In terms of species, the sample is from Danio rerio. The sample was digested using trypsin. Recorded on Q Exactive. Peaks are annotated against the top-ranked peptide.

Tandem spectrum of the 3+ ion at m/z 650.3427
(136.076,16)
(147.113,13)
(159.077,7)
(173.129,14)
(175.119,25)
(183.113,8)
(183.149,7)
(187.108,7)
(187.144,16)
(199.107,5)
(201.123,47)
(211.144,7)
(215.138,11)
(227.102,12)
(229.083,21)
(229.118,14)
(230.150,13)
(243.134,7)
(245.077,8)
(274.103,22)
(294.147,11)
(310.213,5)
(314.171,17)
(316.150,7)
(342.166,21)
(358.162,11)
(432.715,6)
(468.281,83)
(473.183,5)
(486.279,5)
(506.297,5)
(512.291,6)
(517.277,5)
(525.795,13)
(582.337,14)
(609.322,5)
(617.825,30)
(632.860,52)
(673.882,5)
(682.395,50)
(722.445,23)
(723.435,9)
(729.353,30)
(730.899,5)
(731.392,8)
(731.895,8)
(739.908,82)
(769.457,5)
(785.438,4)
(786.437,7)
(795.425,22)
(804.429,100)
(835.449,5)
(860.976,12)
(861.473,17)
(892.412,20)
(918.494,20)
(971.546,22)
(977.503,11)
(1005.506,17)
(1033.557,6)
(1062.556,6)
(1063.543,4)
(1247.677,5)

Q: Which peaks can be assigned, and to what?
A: 173.129 int VT-CO | 175.119 y1 | 183.113 int VT-H2O | 183.149 int PL-CO | 187.144 int TL-CO | 201.123 int VT | 211.144 int PL | 215.138 int TL | 229.083 b2 | 229.118 int DL | 243.134 int LE | 245.077 int ED | 314.171 a3 | 316.150 int DVT | 342.166 b3 | 358.162 int DLE | 468.281 y8^2+ | 512.291 y4 | 517.277 y9-NH3^2+ | 525.795 y9^2+ | 582.337 y10^2+ | 632.860 y11^2+ | 673.882 y12-NH3^2+ | 682.395 y12^2+ | 730.899 y13-H2O^2+ | 731.392 y13-NH3^2+ | 731.895 y13-NH3^2+ isotope | 739.908 y13^2+ | 795.425 y14-H2O^2+ | 804.429 y14^2+ | 860.976 y15^2+ | 861.473 y15^2+ isotope | 918.494 y16^2+ | 1033.557 y9-NH3 | 1247.677 y11-NH3

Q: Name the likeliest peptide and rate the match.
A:
- [Acetyl]-ADLEDVTLDGRPLHSLR (99%)

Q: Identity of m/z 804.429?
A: The identity of the m/z 804.429 peak is y14^2+: the last 14 residues (EDVTLDGRPLHSLR), charge 2+.

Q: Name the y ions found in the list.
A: y1, y4, y8, y9, y10, y11, y12, y13, y14, y15 and y16.